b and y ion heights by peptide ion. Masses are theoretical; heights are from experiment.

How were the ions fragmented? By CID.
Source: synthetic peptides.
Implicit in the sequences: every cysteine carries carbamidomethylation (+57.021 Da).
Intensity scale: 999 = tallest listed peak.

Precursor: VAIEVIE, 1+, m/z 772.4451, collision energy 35
284.20 / 40 b3, 360.21 / 20 y3
413.24 / 250 b4, 489.26 / 40 y4
512.31 / 879 b5, 602.34 / 50 y5
625.39 / 999 b6

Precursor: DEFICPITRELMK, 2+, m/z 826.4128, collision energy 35
245.08 / 75 b2, 278.15 / 45 y2
389.22 / 30 y6 2+, 391.24 / 75 y3
392.15 / 209 b3, 494.29 / 30 y8 2+
505.23 / 60 b4, 520.28 / 45 y4
566.78 / 60 b9 2+, 574.30 / 239 y9 2+
630.84 / 164 y10 2+, 631.30 / 119 b10 2+
665.26 / 75 b5, 676.38 / 179 y5
687.84 / 30 b11 2+, 704.38 / 522 y11 2+
753.36 / 239 b12 2+, 762.31 / 462 b6
768.90 / 999 y12 2+, 777.43 / 224 y6
875.40 / 89 b7, 890.51 / 104 y7
976.44 / 60 b8, 987.57 / 895 y8
1132.55 / 45 b9, 1147.60 / 492 y9
1260.68 / 89 y10, 1261.59 / 209 b10
1374.67 / 194 b11, 1407.75 / 15 y11
1505.71 / 253 b12

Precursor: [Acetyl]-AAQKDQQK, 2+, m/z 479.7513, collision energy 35
147.11 / 150 y1, 185.09 / 90 b2
275.17 / 60 y2, 313.15 / 70 b3
387.71 / 180 y6 2+, 403.23 / 509 y3
423.23 / 999 y7 2+, 441.25 / 200 b4
518.26 / 589 y4, 556.27 / 649 b5
646.35 / 480 y5, 684.33 / 90 b6
774.41 / 100 y6, 812.39 / 140 b7
845.45 / 240 y7